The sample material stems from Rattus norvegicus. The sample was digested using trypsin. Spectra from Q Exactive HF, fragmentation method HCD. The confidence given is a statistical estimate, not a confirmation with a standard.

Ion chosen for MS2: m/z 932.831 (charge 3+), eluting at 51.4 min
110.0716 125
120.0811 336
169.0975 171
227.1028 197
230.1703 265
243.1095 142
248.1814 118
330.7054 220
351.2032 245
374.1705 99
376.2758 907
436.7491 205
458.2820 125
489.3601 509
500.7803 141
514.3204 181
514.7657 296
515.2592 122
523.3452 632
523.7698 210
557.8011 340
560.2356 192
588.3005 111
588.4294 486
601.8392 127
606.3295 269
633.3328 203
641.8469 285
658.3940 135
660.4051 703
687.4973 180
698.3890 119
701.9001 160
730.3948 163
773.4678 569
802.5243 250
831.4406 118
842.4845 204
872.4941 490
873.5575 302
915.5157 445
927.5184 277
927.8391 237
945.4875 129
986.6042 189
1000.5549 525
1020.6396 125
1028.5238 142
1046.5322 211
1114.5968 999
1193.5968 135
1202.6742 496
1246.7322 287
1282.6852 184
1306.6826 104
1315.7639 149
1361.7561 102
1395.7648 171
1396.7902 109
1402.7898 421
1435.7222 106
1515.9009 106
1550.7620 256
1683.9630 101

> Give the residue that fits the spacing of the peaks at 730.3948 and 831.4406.
The gap equals 101.0458 and corresponds to threonine (T), which has a residue mass of 101.0477.

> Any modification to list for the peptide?
Yes, namely a TMT 6/10/11-plex tag on the N-terminus and a TMT 6/10/11-plex tag on K21.

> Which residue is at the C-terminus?
Lysine, K.

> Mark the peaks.
  376.2758 y1 +K(tmt)
  489.3601 y2 +L
  588.4294 y3 +V
  687.4973 y4 +V
  802.5243 y5 +D
  873.5575 y6 +A
  1020.6396 y7 +F
  1246.7322 y9 +PE
  1361.7561 y10 +D
  514.3204 b3 +(tmt)-NAV
  730.3948 b5 +SE
  831.4406 b6 +T
  945.4875 b7 +N
  1046.5322 b8 +T
  1193.5968 b9 +F
  1306.6826 b10 +L
  1435.7222 b11 +E
  1550.7620 b12 +D
  1028.5238 b8-H2O
  374.1705 int PEF
  560.2356 int PEFAD
  120.0811 Imm-F
  230.1703 whole tag

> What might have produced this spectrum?
(tmt)-NAVSETNTFLEDPEFADVVLK(tmt)
Assignment confidence: 99%
Further peaks fit a co-eluting peptide: (tmt)-VELSDVQNPAISISENVLHFK(tmt) [z=3] - b2 458.2820, y2 523.3452, b4 658.3940, y3 660.4051, b6 872.4941, y6 986.6042, b7 1000.5549, b8 1114.5968, y8 1202.6742, b10 1282.6852, y9 1315.7639, b11 1395.7648, y10 1402.7898, y13 1683.9630